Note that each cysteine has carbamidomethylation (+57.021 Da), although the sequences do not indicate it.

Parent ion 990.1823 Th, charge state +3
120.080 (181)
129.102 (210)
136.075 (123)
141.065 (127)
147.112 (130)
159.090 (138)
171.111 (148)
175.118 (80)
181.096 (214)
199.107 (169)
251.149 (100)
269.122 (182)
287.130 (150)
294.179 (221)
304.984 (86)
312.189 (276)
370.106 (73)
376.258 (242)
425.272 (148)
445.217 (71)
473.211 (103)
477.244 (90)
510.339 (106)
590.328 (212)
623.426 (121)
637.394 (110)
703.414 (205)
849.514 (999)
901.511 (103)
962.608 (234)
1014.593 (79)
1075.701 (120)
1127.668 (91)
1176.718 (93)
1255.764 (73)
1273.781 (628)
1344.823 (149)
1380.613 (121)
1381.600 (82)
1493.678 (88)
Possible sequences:
1. GTQWYEQTKEELMAPTLLPELHLLK	0.99
Modified residues: none; Chemical formula: C136H214N32O40S; Calculated mass: 2967.5416 Da; Precursor mass error: -5.6 ppm; Intensity explained: 85%; Bonds covered: 13 of 24; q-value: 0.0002; Organism: Mus musculus; Order taken from the database: G1-Q3, Y5-E11, P19-E20, H22-L24
Fragment assignments:
y1-H2O+ 129.102
imm. Y 136.075
b2-H2O+ 141.065
y1+ 147.112
imm. W 159.090
int PT-CO 171.111
int PT-H2O 181.096
int PT 199.107
int LH 251.149
b3-H2O+ 269.122
b3+ 287.130
int PTL-H2O 294.179
int PTL 312.189
y7++ 425.272
a4+ 445.217
b4+ 473.211
int PELH 477.244
y4+ 510.339
int PELHL 590.328
y5+ 623.426
y11++ 637.394
int PELHLL 703.414
y7+ 849.514
y8+ 962.608
y9+ 1075.701
y10+ 1176.718
y11-H2O+ 1255.764
y11+ 1273.781
y12+ 1344.823
b11+ 1380.613
b12+ 1493.678

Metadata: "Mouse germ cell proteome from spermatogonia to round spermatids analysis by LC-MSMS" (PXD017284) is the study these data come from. The material is from Mus musculus. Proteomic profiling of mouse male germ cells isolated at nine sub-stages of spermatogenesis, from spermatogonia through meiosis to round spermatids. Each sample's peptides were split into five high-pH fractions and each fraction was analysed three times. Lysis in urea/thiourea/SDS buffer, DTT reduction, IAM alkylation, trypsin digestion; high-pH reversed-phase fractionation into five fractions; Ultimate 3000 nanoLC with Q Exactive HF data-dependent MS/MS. Conditions of this sample: material: male germ cells; fraction: fraction 4. The digest was prepared with trypsin. The instrument was Q Exactive HF, and the fragmentation method was HCD.